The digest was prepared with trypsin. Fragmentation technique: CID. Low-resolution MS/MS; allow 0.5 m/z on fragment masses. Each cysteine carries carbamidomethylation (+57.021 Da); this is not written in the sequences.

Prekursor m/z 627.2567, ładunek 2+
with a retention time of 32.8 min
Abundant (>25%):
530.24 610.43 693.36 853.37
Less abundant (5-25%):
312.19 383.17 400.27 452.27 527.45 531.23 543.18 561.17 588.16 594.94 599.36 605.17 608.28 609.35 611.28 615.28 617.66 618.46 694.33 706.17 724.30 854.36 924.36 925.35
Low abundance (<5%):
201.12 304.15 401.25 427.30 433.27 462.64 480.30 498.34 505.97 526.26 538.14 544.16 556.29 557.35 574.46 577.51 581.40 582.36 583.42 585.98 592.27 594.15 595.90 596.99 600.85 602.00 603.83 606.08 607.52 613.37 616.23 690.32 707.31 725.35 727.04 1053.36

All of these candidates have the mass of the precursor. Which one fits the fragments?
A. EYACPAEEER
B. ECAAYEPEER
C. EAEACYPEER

Option C, EAEACYPEER.

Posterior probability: 99%
Peak annotations: [(201.12, "b2"), (304.15, "y2"), (312.19, "b3-H2O"), (383.17, "b4-H2O"), (427.30, "y6^2"), (433.27, "y3"), (530.24, "y4"), (531.23, "y4 M+1"), (543.18, "b5-H2O"), (544.16, "b5-H2O M+1"), (561.17, "b5"), (618.46, "precursor-H2O^2"), (693.36, "y5"), (694.33, "y5 M+1"), (706.17, "b6-H2O"), (707.31, "b6-H2O M+1"), (724.30, "b6"), (725.35, "b6 M+1"), (853.37, "y6"), (854.36, "y6 M+1"), (924.36, "y7"), (925.35, "y7 M+1"), (1053.36, "y8")]